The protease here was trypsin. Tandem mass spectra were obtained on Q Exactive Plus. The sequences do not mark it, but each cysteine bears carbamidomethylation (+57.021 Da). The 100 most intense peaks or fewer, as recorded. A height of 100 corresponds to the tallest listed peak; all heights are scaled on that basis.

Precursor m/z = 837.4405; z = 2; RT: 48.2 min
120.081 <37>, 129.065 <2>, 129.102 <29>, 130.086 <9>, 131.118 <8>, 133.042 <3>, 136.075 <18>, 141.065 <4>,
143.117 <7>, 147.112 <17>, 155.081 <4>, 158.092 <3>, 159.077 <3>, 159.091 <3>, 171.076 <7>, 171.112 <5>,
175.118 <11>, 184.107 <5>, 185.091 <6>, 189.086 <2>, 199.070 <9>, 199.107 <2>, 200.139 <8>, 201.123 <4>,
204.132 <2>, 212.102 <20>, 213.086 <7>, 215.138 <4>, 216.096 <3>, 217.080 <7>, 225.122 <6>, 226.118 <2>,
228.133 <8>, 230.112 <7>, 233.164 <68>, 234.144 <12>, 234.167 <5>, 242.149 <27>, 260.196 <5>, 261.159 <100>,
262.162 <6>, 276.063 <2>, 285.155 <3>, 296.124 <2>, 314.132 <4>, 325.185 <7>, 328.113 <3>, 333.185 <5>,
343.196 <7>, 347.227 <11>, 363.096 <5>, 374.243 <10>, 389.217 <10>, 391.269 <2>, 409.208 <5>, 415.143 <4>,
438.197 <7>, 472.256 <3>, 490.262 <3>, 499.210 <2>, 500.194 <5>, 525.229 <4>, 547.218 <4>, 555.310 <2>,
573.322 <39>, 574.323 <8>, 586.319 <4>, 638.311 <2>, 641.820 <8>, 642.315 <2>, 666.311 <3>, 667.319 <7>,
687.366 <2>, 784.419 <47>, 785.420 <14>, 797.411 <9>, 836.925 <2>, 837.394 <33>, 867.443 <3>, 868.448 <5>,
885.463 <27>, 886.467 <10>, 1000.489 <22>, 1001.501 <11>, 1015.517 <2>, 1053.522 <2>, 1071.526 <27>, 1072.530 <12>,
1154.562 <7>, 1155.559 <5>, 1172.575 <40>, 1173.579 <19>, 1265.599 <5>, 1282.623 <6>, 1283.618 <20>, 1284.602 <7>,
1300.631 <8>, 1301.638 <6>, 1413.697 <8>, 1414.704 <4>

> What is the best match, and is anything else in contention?
IFIQTADTPNPESLK 99%

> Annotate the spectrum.
120.08  imm F
129.10  y1-H2O+
130.09  y1-NH3+
147.11  y1+
171.11  internal TP-CO
184.11  internal PN-CO
189.09  internal DT-CO
199.07  internal DT-H2O
199.11  internal TP
201.12  internal SL
212.10  internal PN
217.08  internal DT
230.11  internal QT
233.16  a2+
234.17  a2+ isotope
242.15  internal IQ
260.20  y2+
261.16  b2+
262.16  b2+ isotope
296.12  internal DTP-H2O
314.13  internal DTP
325.19  internal IQT-H2O
343.20  internal IQT
347.23  y3+
374.24  b3+
389.22  internal FIQ
438.20  internal PNPE
490.26  internal FIQT
525.23  internal PNPES
555.31  y5-H2O+
573.32  y5+
574.32  y5+ isotope
586.32  b5-NH3+
638.31  internal PNPESL
641.82  y12-H2O++
687.37  y6+
784.42  y7+
785.42  y7+ isotope
885.46  y8+
886.47  y8+ isotope
1000.49  y9+
1053.52  y10-H2O+
1071.53  y10+
1072.53  y10+ isotope
1154.56  y11-H2O+
1155.56  y11-H2O+ isotope
1172.58  y11+
1173.58  y11+ isotope
1282.62  y12-H2O+
1300.63  y12+
1301.64  y12+ isotope

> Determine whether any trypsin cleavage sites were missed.
Zero missed sites.